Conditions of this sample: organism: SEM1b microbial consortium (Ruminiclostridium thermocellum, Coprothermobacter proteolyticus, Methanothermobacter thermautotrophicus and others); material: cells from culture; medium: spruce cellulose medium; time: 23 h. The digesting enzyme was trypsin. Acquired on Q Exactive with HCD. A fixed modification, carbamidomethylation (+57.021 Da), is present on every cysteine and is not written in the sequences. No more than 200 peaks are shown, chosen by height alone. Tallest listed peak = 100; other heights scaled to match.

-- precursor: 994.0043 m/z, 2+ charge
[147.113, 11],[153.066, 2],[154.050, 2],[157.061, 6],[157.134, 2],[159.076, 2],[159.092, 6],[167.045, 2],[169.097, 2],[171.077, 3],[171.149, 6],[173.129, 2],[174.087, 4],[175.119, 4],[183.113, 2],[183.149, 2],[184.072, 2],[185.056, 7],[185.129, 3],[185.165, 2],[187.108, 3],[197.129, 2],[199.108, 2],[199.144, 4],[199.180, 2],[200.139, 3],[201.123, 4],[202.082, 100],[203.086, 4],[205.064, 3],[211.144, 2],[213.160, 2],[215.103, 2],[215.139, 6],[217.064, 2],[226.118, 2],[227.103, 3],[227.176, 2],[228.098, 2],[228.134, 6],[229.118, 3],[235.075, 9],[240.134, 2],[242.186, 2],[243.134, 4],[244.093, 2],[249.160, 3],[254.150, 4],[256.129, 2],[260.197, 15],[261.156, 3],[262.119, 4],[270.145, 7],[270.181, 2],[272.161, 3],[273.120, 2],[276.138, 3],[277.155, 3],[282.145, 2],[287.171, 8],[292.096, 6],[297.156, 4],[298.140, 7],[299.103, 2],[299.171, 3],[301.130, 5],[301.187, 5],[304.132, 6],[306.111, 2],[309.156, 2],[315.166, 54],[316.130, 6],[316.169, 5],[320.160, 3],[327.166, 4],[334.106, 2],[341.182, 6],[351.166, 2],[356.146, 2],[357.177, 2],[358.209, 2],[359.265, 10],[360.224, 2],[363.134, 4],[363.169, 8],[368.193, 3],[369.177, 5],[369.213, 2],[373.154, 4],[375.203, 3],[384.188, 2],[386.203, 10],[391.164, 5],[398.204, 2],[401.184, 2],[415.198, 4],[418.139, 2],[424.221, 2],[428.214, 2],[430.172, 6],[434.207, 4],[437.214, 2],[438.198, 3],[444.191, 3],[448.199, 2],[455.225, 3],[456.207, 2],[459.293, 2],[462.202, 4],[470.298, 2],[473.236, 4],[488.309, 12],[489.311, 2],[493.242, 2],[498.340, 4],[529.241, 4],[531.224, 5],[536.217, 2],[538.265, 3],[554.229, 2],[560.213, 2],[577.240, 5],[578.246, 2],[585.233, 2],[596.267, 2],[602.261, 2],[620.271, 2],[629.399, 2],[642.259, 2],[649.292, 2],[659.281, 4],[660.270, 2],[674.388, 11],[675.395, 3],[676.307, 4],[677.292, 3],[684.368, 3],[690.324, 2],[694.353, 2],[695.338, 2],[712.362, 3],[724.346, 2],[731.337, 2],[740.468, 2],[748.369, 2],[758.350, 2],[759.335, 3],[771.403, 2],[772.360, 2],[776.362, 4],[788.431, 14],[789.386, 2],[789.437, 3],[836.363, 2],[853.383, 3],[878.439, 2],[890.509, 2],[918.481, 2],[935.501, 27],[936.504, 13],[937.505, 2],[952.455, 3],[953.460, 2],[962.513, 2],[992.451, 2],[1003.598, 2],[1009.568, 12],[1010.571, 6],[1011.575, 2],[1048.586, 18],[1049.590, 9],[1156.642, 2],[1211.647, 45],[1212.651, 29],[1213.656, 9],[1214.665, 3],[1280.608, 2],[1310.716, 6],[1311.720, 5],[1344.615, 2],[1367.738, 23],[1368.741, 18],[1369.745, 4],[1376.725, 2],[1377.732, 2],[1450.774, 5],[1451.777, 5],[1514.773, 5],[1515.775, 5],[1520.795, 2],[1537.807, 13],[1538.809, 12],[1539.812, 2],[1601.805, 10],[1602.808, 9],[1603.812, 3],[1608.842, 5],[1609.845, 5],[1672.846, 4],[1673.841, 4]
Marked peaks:
mz,ion
147.113,y1 +K
260.197,y2 +L
359.265,y3 +V
488.309,y4 +E
674.388,y5 +W
788.431,y6 +N
935.501,y7 +F
1048.586,y8 +I
1211.647,y9 +Y
1310.716,y10 +V
1367.738,y11 +G
684.368,y11++
1514.773,y12 +M[Oxidation]
1601.805,y13 +S
1672.846,y14 +A
202.082,b2 +SN
315.166,b3 +L
386.203,b4 +A
473.236,b5 +S
620.271,b6 +M[Oxidation]
677.292,b7 +G
776.362,b8 +V
242.186,y2-H2O
470.298,y4-H2O
771.403,y6-NH3
918.481,y7-NH3
1450.774,y12-CH4SO
1537.807,y13-CH4SO
1608.842,y14-CH4SO
184.072,b2-H2O
185.056,b2-NH3
297.156,b3-H2O
298.140,b3-NH3
368.193,b4-H2O
369.177,b4-NH3
455.225,b5-H2O
456.207,b5-NH3
602.261,b6-H2O
659.281,b7-H2O
660.270,b7-NH3
712.362,b8-CH4SO
758.350,b8-H2O
759.335,b8-NH3
174.087,a2
287.171,a3
358.209,a4
748.369,a8
157.134,int. LA-CO
159.076,int. AS
185.129,int. LA
185.165,int. VL-CO
200.139,int. NL-CO
201.123,int. EV-CO
205.064,int. M[Oxidation]G
213.160,int. VL
217.064,int. SM[Oxidation]-H2O
228.134,int. NL
229.118,int. EV
235.075,int. SM[Oxidation]
249.160,int. YI-CO
254.150,int. LAS-H2O
262.119,int. FN
272.161,int. LAS
277.155,int. YI
292.096,int. SM[Oxidation]G
299.171,int. NLA
301.130,int. NW
304.132,int. M[Oxidation]GV
306.111,int. ASM[Oxidation]
316.130,int. WE
320.160,int. GVY
363.134,int. ASM[Oxidation]G
375.203,int. IFN
391.164,int. SM[Oxidation]GV
415.198,int. WEV
424.221,int. YIF
430.172,int. NWE
448.199,int. FNW
529.241,int. NWEV
538.265,int. YIFN
577.240,int. FNWE
159.092,imm. W
203.086,b2 isotope
316.169,b3 isotope
489.311,y4 isotope
578.246,int. FNWE isotope
675.395,y5 isotope
789.437,y6 isotope
936.504,y7 isotope
937.505,y7 2nd isotope
1049.590,y8 isotope
1212.651,y9 isotope
1213.656,y9 2nd isotope
1214.665,y9 3rd isotope
1311.720,y10 isotope
1368.741,y11 isotope
1369.745,y11 2nd isotope
1451.777,y12-CH4SO isotope
1515.775,y12 isotope
1538.809,y13-CH4SO isotope
1539.812,y13-CH4SO 2nd isotope
1602.808,y13 isotope
1603.812,y13 2nd isotope
1609.845,y14-CH4SO isotope
1673.841,y14 isotope
Proposed peptide: SNLASM[Oxidation]GVYIFNWEVLK (99%)
Mods: oxidation on M6
Formula: C92H139N21O26S
Calculated monoisotopic mass: 1985.9921 Da
Error: +1.0 ppm
Backbone bonds with an ion: 15 of 16
Source protein: Glucose-1-phosphate adenylyltransferase (glgC, A3DK82)
Species: Acetivibrio thermocellus
Stretches of unproven order: S1-N2